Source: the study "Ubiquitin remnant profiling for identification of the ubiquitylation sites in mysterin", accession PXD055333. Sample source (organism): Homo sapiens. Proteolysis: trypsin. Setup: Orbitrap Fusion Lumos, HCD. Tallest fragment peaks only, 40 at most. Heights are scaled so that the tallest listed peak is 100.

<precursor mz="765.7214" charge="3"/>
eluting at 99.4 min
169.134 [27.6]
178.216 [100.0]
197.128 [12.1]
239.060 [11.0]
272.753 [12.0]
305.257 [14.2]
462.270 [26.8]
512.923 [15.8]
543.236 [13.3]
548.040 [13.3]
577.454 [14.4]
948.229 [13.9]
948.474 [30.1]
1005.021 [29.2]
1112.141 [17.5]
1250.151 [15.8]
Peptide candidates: {"[+42.0106]-MIPVAEFK[+114.0429]QFTEQQPAFK": "60%"}
Peak annotations: 948.47 [y_8] | 1005.02 [y_16^2] | 462.27 [y_4]